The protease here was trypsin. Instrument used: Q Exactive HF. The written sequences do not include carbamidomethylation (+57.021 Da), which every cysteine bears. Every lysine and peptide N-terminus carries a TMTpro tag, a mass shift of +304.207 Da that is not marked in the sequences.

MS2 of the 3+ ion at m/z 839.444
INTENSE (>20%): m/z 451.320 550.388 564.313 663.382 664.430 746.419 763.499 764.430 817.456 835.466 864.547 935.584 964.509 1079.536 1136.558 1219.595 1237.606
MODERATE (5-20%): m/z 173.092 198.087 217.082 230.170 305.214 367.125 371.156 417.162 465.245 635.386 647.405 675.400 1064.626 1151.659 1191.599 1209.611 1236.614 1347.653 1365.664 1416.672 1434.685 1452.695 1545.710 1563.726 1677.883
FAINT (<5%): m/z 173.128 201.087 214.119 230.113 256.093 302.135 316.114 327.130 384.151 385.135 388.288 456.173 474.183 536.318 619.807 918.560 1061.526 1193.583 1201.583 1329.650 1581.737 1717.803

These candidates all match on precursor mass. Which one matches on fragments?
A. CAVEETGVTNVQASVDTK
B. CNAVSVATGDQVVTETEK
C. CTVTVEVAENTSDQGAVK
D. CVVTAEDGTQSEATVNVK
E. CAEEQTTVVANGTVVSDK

Best fit: D

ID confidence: confident
Fragment annotation: int. TA (173.092), int. AE (201.087), int. VN (214.119), int. SE (217.082), int. TQ (230.113), int. TAE (302.135), whole tag (305.214), int. AED (316.114), int. TAED (417.162), y_1 (451.320), b_1 (465.245), a_2 (536.318), y_2 (550.388), b_2 (564.313), a_3 (635.386), y_3-NH3 (647.405), b_3 (663.382), y_3 (664.430), b_4-H2O (746.419), y_4 (763.499), b_4 (764.430), b_5-H2O (817.456), b_5 (835.466), y_5 (864.547), y_6-NH3 (918.560), y_6 (935.584), b_6 (964.509), b_7-H2O (1061.526), y_7 (1064.626), b_7 (1079.536), b_8 (1136.558), y_8 (1151.659), a_9 (1209.611), b_9-H2O (1219.595), b_9 (1237.606), b_10-H2O (1347.653), b_10 (1365.664), b_11-H2O (1434.685), b_11 (1452.695), b_12-H2O (1563.726), b_12 (1581.737)